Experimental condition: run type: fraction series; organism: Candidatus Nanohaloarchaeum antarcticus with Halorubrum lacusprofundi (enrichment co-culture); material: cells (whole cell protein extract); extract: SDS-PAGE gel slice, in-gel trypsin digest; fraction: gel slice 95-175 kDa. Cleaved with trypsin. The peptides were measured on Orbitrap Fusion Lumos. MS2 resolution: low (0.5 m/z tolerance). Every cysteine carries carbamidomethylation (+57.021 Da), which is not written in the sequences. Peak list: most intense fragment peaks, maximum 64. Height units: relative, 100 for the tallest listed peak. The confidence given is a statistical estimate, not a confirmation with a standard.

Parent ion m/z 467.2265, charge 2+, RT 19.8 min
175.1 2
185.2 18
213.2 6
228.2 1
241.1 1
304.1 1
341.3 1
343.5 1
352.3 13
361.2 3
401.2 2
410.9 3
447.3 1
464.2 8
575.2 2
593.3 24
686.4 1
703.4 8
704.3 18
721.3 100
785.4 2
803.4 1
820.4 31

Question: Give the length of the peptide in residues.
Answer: 7 amino acid residues.

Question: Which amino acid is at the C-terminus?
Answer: That is arginine (R).

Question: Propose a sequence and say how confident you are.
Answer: IVQECER
How sure: high

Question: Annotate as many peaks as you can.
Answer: 721.3 (y5); 820.4 (y6); 593.3 (y4); 185.2 (a2); 704.3 (y5-NH3); 352.3 (y5-H2O++); 703.4 (y5-H2O); 464.2 (y3); 213.2 (b2); 410.9 (y6++); 361.2 (y5++); 575.2 (y4-H2O); 175.1 (y1); 341.3 (b3); 304.1 (y2)

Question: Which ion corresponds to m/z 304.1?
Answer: The signal at m/z 304.1 is annotated y2: the last 2 residues (ER), charge 1+.